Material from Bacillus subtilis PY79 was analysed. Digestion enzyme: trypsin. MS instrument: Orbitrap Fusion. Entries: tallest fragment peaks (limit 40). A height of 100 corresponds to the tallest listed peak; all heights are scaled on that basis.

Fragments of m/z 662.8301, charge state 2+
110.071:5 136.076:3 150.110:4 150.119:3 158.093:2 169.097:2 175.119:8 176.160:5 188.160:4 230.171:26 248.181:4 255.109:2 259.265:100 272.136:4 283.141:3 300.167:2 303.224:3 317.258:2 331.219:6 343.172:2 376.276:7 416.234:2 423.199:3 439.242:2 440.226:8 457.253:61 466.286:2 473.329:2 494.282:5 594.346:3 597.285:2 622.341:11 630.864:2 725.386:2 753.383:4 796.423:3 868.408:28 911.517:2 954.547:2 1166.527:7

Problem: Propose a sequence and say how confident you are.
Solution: [+229.1629]-TYQMDPANR - confident

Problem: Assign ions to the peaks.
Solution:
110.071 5 unassigned
136.076 3 imm Y
150.110 4 unassigned
150.119 3 unassigned
158.093 2 y1-NH3
169.097 2 PA internal
175.119 8 y1
176.160 5 unassigned
188.160 4 unassigned
230.171 26 intact tag
248.181 4 unassigned
255.109 2 unassigned
259.265 100 unassigned
272.136 4 y2-NH3
283.141 3 PAN internal
300.167 2 unassigned
303.224 3 a1
317.258 2 unassigned
331.219 6 b1
343.172 2 y3-NH3
376.276 7 unassigned
416.234 2 unassigned
423.199 3 unassigned
439.242 2 y4-H2O
440.226 8 y4-NH3
457.253 61 y4
466.286 2 a2
473.329 2 unassigned
494.282 5 b2
594.346 3 a3
597.285 2 unassigned
622.341 11 b3
630.864 2 unassigned
725.386 2 a4
753.383 4 b4
796.423 3 unassigned
868.408 28 b5
911.517 2 unassigned
954.547 2 unassigned
1166.527 7 unassigned

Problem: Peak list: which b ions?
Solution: b1, b2, b3, b4 and b5.

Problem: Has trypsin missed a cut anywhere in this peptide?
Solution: No missed cleavages.

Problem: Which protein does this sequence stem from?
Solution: Delta-aminolevulinic acid dehydratase (hemB, P30950), residues 219 to 227.